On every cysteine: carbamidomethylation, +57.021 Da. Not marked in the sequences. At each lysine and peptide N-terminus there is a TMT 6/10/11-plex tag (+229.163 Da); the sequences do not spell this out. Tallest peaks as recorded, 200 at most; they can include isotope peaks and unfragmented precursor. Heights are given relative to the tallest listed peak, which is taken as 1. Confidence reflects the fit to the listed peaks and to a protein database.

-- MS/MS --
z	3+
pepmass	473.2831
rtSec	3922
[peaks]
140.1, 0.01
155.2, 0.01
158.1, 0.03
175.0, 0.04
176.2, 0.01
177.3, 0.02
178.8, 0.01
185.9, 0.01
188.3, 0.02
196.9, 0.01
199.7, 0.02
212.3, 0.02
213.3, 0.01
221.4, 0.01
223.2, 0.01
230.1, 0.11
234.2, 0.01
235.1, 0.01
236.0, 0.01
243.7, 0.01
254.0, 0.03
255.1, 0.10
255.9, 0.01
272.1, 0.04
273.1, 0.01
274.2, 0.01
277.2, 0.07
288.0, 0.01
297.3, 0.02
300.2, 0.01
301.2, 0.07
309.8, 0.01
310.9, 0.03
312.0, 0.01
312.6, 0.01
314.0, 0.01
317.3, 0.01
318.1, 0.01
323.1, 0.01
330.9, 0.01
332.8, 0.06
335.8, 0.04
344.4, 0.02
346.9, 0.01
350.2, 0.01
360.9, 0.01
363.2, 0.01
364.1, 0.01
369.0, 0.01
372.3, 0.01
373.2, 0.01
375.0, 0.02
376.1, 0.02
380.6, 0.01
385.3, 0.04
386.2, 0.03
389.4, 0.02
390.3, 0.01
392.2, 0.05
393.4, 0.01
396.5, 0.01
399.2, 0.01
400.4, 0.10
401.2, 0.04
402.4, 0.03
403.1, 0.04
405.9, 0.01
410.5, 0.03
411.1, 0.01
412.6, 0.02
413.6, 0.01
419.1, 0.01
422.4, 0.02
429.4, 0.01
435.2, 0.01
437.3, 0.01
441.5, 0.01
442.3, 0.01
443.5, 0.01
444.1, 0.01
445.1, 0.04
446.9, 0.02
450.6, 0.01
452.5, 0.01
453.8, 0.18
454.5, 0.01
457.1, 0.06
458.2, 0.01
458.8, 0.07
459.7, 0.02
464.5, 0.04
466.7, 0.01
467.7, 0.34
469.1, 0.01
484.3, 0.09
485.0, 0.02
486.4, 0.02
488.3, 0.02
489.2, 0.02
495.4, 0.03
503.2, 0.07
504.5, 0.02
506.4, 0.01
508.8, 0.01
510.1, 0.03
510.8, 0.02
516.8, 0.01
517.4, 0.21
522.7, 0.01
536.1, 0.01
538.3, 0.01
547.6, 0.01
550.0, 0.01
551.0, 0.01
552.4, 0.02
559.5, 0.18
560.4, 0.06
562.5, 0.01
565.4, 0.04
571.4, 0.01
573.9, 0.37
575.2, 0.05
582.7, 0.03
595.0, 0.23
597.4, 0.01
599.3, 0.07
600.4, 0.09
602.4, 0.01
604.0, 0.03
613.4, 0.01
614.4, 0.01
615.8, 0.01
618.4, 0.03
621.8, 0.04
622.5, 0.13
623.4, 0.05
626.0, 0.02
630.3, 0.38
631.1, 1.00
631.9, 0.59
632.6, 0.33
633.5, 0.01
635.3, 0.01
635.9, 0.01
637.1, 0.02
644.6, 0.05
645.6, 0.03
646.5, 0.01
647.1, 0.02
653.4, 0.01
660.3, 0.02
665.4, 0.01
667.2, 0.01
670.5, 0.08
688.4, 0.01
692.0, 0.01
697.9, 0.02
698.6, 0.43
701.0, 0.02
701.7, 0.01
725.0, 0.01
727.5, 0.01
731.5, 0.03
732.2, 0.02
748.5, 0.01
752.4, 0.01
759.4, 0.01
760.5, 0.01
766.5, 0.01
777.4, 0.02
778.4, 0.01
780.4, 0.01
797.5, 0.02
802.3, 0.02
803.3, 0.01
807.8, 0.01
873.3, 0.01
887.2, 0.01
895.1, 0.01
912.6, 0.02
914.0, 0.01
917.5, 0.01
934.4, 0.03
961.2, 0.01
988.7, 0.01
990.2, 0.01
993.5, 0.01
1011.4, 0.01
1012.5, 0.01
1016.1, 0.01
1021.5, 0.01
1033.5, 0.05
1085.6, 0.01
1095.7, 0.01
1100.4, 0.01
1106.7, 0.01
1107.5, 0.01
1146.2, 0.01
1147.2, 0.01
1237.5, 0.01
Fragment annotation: {"573.9": "b9^2", "517.4": "b8^2", "559.5": "y10^2", "622.5": "b10^2", "255.1": "y2-NH3", "400.4": "b2", "484.3": "y4", "670.5": "b5", "599.3": "b4", "301.2": "b1", "1033.5": "b8", "392.2": "b6^2", "272.1": "y2", "175.0": "y1", "385.3": "y3", "335.8": "b5^2", "934.4": "b7", "158.1": "y1-NH3"}
Interpretation: AVAQALEVIPR and a sodium ion in place of a proton (+21.982 Da), position not fixed by the fragments - high, 90%
Neutral mass: 1416.827 Da

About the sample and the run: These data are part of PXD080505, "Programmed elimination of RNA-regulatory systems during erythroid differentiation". Organisms in this study: Homo sapiens and Mus musculus. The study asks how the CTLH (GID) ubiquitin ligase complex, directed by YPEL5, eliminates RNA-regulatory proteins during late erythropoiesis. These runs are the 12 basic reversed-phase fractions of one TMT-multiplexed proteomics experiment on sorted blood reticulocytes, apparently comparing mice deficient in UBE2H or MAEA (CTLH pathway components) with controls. Recorded for this sample: material: sorted blood reticulocytes; method: TMT multiplexed, SPS-MS3 with FAIMS; fraction: BPRP fraction 11. Enzyme used for proteolysis: trypsin. Fragmented by CID. Low-resolution MS/MS; allow 0.5 m/z on fragment masses.